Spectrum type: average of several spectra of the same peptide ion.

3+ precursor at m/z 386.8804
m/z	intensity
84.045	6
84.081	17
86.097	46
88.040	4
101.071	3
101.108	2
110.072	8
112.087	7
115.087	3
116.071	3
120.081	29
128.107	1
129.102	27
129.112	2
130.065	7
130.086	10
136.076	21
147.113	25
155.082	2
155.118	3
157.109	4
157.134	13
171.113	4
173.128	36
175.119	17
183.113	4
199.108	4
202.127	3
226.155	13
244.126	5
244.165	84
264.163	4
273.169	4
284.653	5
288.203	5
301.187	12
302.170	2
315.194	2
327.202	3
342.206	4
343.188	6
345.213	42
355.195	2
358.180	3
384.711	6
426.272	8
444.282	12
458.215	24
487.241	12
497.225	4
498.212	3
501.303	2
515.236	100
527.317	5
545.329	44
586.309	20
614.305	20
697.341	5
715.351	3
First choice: RWN[+0.9840]GVTVTPK
Probability correct: 0.99
Modified residues: deamidation on N3
Chemical formula: C52H83N15O15
Bond coverage: 8 of 9
Protein's organism: Escherichia coli
Fragment matches: 84.081 = K-NH3 immonium | 101.108 = K immonium | 112.087 = R-NH3 immonium | 129.102 = y(1)-H2O | 129.112 = a(1) | 130.086 = y(1)-NH3 | 147.113 = y(1) | 171.113 = int(TP-CO) | 199.108 = int(TP) | 226.155 = y(2)-H2O | 244.165 = y(2) | 264.163 = y(5)-H2O(2+) | 273.169 = y(5)(2+) | 302.170 = int(TVT) | 315.194 = a(2) | 327.202 = y(3)-H2O | 342.206 = y(7)-H2O(2+) | 343.188 = b(2) | 345.213 = y(3) | 358.180 = b(6)(2+) | 426.272 = y(4)-H2O | 444.282 = y(4) | 458.215 = b(3) | 487.241 = a(4) | 497.225 = b(4)-H2O | 498.212 = b(4)-NH3 | 515.236 = b(4) | 527.317 = y(5)-H2O | 545.329 = y(5) | 586.309 = a(5) | 614.305 = b(5) | 697.341 = b(6)-H2O | 715.351 = b(6)

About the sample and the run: This sample is of Escherichia coli origin. Fragmentation = HCD.